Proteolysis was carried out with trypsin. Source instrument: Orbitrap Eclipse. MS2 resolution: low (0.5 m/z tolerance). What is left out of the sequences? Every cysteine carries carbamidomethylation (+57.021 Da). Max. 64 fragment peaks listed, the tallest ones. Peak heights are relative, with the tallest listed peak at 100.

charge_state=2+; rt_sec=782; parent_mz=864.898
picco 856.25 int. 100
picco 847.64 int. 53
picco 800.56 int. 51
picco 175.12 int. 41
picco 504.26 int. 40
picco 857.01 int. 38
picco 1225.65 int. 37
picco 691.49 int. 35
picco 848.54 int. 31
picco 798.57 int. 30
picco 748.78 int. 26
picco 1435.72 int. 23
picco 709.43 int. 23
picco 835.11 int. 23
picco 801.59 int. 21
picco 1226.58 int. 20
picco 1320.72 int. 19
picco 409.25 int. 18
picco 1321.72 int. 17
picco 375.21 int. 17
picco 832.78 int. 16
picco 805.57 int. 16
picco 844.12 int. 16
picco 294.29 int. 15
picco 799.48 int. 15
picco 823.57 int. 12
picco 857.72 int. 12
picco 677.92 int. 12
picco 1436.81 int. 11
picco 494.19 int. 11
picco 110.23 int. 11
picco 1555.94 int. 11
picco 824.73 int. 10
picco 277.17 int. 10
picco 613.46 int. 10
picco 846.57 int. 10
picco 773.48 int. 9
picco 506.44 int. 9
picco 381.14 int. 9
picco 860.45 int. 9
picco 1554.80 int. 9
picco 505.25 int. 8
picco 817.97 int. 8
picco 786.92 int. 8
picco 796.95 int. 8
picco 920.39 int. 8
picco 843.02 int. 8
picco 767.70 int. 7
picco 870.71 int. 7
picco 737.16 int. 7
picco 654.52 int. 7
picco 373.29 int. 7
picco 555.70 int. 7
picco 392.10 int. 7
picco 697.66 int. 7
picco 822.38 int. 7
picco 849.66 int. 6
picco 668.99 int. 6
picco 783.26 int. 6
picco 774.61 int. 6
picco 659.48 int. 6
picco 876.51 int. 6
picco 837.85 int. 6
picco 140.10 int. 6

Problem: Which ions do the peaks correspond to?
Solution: 856.25 is prec-H2O(2+) | 175.12 is y1 | 504.26 is y4 | 1225.65 is b13 | 1435.72 is y15 | 709.43 is y15-H2O(2+) | 1226.58 is b13 isotope | 1320.72 is y14 | 409.25 is b3 | 1321.72 is y14 isotope | 375.21 is y3 | 294.29 is b2 | 677.92 is b14(2+) | 1436.81 is y15 isotope | 277.17 is b2-NH3 | 613.46 is b13(2+) | 506.44 is b11(2+) | 381.14 is a3 | 1554.80 is b16 | 505.25 is y4 isotope | 392.10 is b3-NH3 | 876.51 is y8

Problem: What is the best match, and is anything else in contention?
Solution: HRDSAAGSATGVDEAER
Probability correct: 99%
Other contenders: none found

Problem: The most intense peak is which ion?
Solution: m/z 856.25 is assigned as prec-H2O(2+), that is, the whole peptide after loss of water.

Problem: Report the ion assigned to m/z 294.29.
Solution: Identity of m/z 294.29: b2 - the first 2 residues (HR), charge 1+.